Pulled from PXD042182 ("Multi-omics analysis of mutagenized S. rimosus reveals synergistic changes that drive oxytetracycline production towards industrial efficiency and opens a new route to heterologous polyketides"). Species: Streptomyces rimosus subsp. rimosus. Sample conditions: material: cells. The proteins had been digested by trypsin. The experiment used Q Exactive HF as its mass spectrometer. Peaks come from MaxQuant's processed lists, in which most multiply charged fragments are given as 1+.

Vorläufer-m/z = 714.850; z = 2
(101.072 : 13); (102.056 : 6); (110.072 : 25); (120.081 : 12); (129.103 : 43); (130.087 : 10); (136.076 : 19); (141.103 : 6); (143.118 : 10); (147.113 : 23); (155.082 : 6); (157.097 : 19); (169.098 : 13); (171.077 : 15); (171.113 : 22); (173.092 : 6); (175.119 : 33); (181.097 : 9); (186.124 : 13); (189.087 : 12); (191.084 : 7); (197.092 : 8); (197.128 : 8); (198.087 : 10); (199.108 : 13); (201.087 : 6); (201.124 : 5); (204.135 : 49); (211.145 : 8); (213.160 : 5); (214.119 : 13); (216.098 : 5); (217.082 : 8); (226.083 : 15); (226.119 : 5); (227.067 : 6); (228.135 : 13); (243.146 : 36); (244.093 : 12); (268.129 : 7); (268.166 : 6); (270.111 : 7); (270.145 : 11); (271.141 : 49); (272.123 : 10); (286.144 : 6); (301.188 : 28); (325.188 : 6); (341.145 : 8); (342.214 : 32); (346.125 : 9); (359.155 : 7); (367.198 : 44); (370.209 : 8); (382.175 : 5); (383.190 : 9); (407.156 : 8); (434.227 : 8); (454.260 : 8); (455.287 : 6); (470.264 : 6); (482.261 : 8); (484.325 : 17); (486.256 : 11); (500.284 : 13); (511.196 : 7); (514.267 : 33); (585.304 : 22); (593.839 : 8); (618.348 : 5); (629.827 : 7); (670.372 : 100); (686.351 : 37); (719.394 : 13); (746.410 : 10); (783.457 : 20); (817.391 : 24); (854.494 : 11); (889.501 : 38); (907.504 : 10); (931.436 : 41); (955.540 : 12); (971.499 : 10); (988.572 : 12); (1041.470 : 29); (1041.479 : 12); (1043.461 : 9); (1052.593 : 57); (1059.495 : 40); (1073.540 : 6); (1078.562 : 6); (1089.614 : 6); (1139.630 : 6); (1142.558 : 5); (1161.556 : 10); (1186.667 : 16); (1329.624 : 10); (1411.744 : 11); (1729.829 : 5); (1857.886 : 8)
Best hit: VGGGVQNMTAFYGK
Reliability: 0.99
Formula: C63H97N17O19S
Matched intensity: 39%
Bond coverage: 13 of 13
Order not shown by the fragments: none
Matched peaks:
mz,ion
101.072,immonium Q
120.081,immonium F
129.103,a2
130.087,y1-NH3
136.076,immonium Y
147.113,y1
157.097,b2
186.124,a3
204.135,y2
214.119,b3
243.146,a4
271.141,b4
342.214,a5
367.198,y3
370.209,b5
382.175,internal AFY
514.267,y4
585.304,y5
686.351,y6
817.391,y7
931.436,y8
1041.479,y9-H2O
1059.495,y9
1329.624,y13